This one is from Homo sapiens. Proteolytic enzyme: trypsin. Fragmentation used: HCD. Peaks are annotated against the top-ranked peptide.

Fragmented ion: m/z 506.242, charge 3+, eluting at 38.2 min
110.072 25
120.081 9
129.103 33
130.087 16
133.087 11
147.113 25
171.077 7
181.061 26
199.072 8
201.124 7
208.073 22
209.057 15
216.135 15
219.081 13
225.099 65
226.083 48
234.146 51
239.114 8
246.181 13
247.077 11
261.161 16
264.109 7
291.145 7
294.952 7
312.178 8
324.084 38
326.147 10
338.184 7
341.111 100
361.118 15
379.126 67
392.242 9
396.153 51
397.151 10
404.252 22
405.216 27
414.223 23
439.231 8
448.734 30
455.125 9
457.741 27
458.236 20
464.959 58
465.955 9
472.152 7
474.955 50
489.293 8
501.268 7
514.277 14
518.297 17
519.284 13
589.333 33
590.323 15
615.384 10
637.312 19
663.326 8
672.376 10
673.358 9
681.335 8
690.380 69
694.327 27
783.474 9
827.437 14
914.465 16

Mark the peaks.
147.11: y1
234.15: y2
404.25: y4
518.30: y5
589.33: y6
690.38: y7
827.44: y8
414.22: y8²⁺
914.47: y9
457.74: y9²⁺
514.28: y10²⁺
637.31: y12²⁺
694.33: y13²⁺
129.10: y1-H2O
130.09: y1-NH3
216.14: y2-H2O
501.27: y5-NH3
672.38: y7-H2O
673.36: y7-NH3
405.22: y8-H2O²⁺
448.73: y9-H2O²⁺
226.08: b2-H2O
341.11: b3-H2O
472.15: b4-H2O
201.12: int LS
219.08: int DM-CO
225.10: int SH
239.11: int HT
247.08: int DM
326.15: int SHT
338.18: int LSH
361.12: int NDM
439.23: int LSHT
110.07: immonium H

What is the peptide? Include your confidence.
ENDMLSHTANGLSK
Probability correct: 99%

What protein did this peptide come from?
Methylcytosine dioxygenase TET2 (TET2, Q6N021), residues 1786 to 1799.